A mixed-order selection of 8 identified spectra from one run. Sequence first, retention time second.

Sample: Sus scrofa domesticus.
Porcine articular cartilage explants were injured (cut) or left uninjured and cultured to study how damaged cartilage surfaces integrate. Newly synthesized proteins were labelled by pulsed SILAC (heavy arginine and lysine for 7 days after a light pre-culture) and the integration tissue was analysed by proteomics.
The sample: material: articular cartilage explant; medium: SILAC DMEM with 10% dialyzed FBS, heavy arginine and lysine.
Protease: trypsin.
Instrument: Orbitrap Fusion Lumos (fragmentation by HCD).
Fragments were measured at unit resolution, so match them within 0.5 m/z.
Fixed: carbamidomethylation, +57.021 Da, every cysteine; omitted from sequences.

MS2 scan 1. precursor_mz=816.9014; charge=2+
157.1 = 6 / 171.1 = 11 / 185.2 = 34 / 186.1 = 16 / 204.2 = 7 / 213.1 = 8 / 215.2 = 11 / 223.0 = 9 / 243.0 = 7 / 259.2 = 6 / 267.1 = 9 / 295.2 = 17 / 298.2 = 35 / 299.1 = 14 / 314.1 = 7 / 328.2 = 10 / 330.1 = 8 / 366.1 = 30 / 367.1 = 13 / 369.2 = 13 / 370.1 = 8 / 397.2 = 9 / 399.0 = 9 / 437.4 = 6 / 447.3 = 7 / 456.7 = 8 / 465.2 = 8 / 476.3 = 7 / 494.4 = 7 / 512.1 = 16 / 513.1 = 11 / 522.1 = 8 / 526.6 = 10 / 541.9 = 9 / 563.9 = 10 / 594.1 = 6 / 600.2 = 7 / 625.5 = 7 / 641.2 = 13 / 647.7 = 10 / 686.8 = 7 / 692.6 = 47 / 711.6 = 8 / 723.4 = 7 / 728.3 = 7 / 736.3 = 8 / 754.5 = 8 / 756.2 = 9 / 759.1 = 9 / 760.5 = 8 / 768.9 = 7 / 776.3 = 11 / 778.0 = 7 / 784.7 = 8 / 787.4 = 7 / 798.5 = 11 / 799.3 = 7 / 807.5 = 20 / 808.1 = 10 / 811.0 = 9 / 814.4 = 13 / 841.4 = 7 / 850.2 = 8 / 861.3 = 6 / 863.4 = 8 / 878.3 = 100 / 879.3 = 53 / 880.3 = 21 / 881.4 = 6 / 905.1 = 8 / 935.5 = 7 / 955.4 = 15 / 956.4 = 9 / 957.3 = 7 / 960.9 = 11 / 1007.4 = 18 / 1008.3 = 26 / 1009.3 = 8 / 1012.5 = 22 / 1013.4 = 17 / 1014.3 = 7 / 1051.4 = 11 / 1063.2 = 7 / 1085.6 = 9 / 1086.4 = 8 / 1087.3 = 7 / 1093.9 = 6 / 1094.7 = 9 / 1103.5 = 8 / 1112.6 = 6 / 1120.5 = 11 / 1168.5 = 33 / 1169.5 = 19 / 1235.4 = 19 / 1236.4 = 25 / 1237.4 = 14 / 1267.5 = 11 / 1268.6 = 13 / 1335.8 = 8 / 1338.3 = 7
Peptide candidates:
* M[+15.9949]FAVGVGNAVEDELR[+10.0083]: 0.99
Fragment annotation:
y2 298.2
y1 185.2
y11 1168.5
b3 366.1
y9 1012.5
y11+i 1169.5
b2 295.2
y9+i 1013.4
y8 955.4
y12 1267.5
parent-H2O^2 808.1
y8+i 956.4
a2 267.1
b4 465.2
b9 863.4
b5 522.1
b4-H2O 447.3
y7 841.4
Recorded at 54.7 min

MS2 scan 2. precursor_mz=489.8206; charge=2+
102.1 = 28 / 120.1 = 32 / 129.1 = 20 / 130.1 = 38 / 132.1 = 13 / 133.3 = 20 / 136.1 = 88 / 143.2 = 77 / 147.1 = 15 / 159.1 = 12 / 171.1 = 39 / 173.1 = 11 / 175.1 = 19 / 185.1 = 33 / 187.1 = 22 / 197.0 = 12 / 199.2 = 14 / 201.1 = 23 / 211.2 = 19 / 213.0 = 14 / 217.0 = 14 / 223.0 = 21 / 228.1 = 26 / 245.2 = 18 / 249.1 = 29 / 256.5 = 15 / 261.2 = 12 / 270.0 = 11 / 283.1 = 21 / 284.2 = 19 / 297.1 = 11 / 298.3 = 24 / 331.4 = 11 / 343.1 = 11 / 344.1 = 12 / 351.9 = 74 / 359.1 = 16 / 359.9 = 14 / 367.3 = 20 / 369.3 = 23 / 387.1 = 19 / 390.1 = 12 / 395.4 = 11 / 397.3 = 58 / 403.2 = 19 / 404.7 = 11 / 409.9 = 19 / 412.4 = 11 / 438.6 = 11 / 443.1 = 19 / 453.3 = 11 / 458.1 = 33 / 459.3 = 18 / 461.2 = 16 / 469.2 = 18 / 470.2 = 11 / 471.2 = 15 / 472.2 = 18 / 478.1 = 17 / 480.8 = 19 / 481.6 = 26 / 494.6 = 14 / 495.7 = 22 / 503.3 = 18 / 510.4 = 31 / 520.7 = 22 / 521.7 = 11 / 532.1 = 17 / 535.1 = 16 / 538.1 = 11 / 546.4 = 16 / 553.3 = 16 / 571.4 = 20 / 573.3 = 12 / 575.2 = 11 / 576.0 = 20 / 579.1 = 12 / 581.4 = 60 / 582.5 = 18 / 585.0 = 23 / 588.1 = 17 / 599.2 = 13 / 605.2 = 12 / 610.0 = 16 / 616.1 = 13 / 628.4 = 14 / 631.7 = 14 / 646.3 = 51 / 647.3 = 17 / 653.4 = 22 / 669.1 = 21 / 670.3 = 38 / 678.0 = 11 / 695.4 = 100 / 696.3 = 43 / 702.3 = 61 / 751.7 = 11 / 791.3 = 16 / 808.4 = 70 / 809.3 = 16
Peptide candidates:
* GLLNAIVIR[+10.0083]: 0.99
Fragment annotation:
y6 695.4
a2 143.2
y7 808.4
y5 581.4
y3 397.3
y6+i 696.3
b2 171.1
y1 185.1
y4 510.4
y2 298.3
parent-H2O^2 480.8
y5+i 582.5
b5 469.2
y7+i 809.3
Recorded at 52.0 min

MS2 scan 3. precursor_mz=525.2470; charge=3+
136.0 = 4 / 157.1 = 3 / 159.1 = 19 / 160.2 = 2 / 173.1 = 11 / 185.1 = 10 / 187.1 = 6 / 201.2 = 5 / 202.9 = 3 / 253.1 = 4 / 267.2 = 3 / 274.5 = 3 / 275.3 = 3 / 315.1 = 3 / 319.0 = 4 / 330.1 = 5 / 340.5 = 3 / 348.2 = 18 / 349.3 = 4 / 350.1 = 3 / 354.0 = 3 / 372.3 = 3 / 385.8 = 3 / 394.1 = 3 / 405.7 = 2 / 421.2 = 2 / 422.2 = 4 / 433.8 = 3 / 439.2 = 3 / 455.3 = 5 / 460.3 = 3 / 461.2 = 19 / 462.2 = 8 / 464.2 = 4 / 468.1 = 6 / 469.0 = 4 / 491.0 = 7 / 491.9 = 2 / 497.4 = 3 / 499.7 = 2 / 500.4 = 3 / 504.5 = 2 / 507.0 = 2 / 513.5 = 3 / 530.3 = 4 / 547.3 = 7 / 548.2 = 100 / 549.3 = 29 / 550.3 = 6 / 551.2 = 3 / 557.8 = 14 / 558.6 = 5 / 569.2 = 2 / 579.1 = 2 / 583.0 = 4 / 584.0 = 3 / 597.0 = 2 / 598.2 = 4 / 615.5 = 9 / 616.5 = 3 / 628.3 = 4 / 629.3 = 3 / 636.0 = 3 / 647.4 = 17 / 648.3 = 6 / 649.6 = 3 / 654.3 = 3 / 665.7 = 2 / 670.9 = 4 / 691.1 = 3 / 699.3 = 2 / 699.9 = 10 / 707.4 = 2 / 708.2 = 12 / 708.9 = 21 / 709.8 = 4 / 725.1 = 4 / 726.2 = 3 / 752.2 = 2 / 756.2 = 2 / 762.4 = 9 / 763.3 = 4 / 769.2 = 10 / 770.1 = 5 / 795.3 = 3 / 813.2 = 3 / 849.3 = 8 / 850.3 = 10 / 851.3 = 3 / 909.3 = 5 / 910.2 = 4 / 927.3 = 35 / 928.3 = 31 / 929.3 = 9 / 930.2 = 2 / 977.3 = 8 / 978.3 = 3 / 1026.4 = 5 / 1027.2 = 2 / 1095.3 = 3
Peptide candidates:
* GTWDHGASDVSLYR[+10.0083]: 0.99
Fragment annotation:
y4 548.2
b9 927.3
y4+i 549.3
y3 461.2
y2 348.2
y5 647.4
y12^2 708.2
b3^2 173.1
y1 185.1
y6 762.4
y11^2 615.5
y9 977.3
y7 849.3
y3+i 462.2
y5+i 648.3
b10 1026.4
y6+i 763.3
Imm-Y 136.0
b6 654.3
y9+i 978.3
b10+i 1027.2
Recorded at 38.2 min

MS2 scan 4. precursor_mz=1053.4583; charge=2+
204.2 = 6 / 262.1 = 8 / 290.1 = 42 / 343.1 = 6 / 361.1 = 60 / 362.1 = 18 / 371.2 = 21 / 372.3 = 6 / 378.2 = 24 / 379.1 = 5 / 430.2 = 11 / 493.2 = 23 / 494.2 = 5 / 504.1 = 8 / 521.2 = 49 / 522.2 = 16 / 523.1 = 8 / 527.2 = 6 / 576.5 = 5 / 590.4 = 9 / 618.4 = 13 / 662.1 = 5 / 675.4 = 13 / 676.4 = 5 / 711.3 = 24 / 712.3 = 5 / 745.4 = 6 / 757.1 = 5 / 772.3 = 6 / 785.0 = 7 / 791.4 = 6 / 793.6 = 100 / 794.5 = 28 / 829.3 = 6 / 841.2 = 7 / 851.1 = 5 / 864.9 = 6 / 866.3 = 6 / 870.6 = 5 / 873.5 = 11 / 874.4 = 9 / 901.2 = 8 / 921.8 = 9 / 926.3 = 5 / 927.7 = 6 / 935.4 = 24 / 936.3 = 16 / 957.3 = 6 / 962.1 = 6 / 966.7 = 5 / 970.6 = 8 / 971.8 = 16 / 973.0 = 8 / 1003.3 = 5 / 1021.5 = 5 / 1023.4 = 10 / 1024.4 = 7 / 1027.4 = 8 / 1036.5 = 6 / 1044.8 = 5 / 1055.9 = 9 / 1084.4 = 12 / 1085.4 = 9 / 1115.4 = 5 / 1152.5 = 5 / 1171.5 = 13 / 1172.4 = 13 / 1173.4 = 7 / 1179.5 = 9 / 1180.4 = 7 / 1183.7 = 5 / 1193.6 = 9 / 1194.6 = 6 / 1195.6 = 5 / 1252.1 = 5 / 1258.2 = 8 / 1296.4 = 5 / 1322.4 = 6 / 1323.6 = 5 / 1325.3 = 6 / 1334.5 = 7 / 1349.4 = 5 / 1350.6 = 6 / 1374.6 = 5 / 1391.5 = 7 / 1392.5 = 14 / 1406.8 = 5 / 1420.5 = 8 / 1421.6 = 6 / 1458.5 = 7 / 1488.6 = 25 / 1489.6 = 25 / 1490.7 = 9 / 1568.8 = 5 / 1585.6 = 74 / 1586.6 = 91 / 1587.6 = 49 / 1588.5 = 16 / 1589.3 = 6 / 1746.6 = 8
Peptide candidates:
* CEACPPGYSGPTHEGVGLAF: 0.99
Fragment annotation:
y16^2 793.6
y16+i 1586.6
y16 1585.6
b3 361.1
b4 521.2
b2 290.1
y15+i 1489.6
y15 1488.6
b8 935.4
a4 493.2
b3+i 362.1
b4+i 522.2
b8+i 936.3
y12 1171.5
b5 618.4
y11 1084.4
y17^2 873.5
y11+i 1085.4
a5 590.4
a2 262.1
y10 1027.4
y13 1334.5
b7 772.3
y8 829.3
b3-H2O 343.1
Recorded at 50.4 min

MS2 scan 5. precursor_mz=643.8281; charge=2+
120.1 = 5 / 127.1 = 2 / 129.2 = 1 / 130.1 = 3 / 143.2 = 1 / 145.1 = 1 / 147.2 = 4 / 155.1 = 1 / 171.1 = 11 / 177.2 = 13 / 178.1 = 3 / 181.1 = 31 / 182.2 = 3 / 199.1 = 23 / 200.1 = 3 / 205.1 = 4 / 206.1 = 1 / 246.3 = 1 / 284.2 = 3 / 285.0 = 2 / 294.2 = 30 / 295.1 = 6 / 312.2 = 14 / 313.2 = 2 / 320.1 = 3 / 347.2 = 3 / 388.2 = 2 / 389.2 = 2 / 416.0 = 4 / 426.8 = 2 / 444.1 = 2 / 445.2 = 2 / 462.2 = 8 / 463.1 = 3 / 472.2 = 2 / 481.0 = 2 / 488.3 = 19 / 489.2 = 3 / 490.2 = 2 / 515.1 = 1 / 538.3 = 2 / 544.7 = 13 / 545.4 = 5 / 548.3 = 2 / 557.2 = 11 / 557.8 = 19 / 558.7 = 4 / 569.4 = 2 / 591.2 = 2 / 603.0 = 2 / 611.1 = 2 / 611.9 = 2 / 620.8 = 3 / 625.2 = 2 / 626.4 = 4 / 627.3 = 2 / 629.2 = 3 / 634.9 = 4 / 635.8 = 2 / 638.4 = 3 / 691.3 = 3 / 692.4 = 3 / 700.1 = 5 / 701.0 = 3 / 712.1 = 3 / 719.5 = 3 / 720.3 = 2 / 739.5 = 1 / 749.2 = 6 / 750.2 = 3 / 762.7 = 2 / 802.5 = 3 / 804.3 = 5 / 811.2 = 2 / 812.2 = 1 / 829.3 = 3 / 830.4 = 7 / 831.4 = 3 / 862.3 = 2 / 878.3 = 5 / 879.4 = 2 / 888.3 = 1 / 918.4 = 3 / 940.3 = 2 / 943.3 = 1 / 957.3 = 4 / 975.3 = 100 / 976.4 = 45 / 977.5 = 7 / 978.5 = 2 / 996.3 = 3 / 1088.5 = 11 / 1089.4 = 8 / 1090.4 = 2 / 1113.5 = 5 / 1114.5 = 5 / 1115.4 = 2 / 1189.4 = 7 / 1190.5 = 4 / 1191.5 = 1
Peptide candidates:
* PTLPEGTEDTVK: 0.99
Fragment annotation:
y9 975.3
y9+i 976.4
b2-H2O 181.1
b3-H2O 294.2
b2 199.1
y9^2 488.3
b3 312.2
y10^2 544.7
a2 171.1
y10 1088.5
y10+i 1089.4
y4 462.2
y7 749.2
y8 878.3
y1 147.2
y9-H2O 957.3
a3 284.2
y4+i 463.1
y7+i 750.2
y3 347.2
b5 538.3
y4-NH3 445.2
y8+i 879.4
y5 591.2
b9 940.3
Recorded at 32.8 min

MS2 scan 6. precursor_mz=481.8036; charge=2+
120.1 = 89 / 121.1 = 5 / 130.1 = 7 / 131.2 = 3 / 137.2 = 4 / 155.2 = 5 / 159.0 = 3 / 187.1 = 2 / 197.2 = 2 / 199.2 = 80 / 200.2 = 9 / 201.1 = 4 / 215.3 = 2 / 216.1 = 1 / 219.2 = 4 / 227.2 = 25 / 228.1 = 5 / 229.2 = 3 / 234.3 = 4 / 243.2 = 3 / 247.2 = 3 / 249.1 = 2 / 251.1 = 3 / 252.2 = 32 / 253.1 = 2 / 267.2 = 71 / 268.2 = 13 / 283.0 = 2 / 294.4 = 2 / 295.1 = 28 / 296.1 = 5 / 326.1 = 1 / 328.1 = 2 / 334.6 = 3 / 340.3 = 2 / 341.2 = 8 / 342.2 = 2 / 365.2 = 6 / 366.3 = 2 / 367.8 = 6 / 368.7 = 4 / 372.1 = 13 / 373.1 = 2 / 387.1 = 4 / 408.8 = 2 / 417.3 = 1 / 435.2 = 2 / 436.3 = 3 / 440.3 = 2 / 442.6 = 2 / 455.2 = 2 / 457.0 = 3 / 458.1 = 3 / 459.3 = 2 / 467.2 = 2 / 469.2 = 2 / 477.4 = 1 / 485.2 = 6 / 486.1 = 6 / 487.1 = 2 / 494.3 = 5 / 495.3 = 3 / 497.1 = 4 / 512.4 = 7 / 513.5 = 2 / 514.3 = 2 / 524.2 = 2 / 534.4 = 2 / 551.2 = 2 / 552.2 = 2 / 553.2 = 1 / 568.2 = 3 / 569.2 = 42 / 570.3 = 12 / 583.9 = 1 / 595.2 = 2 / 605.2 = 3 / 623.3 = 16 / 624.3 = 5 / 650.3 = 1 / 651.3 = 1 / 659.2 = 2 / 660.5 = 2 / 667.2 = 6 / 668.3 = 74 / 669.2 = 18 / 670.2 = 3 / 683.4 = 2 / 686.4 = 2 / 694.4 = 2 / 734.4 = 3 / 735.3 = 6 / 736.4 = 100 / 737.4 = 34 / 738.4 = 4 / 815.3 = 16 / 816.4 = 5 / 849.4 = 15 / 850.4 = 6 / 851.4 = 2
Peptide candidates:
* IIIEELPK[+8.0142]: 0.99
Fragment annotation:
y6 736.4
a2 199.2
y6+i 737.4
y2 252.2
b2 227.2
y5 623.3
y7 849.4
y3 365.2
y7+i 850.4
y4 494.3
y5+i 624.3
y5-H2O 605.2
b4 469.2
b3 340.3
y3+i 366.3
Recorded at 43.9 min

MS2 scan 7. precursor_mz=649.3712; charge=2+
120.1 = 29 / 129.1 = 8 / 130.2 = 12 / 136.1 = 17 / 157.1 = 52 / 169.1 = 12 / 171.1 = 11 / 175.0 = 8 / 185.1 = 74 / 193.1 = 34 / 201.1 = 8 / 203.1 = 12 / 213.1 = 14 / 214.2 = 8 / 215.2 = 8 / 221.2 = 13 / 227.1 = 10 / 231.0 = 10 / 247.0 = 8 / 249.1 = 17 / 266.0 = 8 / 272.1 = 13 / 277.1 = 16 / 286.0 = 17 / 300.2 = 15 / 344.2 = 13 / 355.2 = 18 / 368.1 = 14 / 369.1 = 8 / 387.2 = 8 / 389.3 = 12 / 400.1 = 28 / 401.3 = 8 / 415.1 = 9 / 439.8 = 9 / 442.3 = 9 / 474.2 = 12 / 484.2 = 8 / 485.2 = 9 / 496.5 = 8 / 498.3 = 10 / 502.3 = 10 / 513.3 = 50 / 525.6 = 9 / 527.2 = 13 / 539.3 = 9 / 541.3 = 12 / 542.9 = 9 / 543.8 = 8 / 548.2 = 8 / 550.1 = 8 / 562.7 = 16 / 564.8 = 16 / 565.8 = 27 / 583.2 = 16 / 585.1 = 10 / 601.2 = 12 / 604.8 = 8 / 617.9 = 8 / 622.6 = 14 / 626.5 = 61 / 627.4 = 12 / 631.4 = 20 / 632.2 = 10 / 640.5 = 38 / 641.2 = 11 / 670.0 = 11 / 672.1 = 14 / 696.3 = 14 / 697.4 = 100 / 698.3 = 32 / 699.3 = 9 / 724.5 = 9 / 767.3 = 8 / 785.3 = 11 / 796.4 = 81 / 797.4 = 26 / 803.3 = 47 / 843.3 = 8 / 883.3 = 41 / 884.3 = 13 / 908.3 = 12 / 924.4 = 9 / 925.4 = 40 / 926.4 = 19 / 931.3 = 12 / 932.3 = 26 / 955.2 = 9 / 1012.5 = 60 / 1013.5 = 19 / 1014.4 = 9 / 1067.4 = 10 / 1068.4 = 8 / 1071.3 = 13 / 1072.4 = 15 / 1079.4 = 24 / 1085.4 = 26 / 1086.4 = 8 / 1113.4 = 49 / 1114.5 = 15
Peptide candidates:
* ALTSEVALLQSR[+10.0083]: 0.99
Fragment annotation:
y6 697.4
y7 796.4
y1 or b2 185.1
y5 626.5
y9 1012.5
a2 157.1
y4 513.3
y10 1113.4
y8 925.4
parent-H2O^2 640.5
y6+i 698.3
y3 400.1
y7+i 797.4
y8+i 926.4
y9+i 1013.5
b4-H2O 355.2
b3 286.0
b6-H2O 583.2
y10+i 1114.5
y2 272.1
a5 474.2
y5+i 627.4
b6 601.2
b8 785.3
b5 502.3
b5-H2O 484.2
y3+i 401.3
b8-H2O 767.3
y4-NH3 496.5
Recorded at 45.9 min

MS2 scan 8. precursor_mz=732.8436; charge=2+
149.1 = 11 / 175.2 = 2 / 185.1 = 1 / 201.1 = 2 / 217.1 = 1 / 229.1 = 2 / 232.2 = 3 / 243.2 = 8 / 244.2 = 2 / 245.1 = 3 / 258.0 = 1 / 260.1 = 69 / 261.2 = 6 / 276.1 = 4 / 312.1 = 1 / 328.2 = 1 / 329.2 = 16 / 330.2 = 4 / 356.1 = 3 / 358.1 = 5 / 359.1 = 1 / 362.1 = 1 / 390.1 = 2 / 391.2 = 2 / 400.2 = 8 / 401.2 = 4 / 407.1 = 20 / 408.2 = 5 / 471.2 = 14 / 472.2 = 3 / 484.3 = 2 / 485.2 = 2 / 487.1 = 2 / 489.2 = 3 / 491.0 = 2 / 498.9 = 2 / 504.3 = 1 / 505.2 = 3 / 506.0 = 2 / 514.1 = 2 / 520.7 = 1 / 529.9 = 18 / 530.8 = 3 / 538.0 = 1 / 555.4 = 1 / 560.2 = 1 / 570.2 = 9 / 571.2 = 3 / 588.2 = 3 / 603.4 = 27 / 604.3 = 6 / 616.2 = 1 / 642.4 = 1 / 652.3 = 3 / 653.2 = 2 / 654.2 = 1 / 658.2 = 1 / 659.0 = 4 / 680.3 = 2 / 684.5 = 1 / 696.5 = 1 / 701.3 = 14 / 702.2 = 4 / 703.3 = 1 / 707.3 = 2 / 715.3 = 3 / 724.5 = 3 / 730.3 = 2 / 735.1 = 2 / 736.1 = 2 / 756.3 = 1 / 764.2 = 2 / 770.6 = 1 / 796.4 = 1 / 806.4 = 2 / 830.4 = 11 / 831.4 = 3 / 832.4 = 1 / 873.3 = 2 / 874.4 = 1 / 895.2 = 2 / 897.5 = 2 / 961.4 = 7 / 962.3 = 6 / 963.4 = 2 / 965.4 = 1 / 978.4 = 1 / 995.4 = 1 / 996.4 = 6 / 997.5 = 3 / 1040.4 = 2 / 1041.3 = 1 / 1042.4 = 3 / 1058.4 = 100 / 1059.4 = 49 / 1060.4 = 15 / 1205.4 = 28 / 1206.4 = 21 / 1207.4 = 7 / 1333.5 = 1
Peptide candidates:
* MQFPMEMVAAPGR: 0.99
Fragment annotation:
y10 1058.4
b2 260.1
y10+i 1059.4
y11 1205.4
y11^2 603.4
y11+i 1206.4
b3 407.1
y10^2 529.9
y3 329.2
y5 471.2
y7 701.3
y8 830.4
y6 570.2
y4 400.2
b2-NH3 243.2
y9 961.4
b3+i 408.2
y7+i 702.2
y5+i 472.2
y8+i 831.4
y6+i 571.2
b7 895.2
Recorded at 54.6 min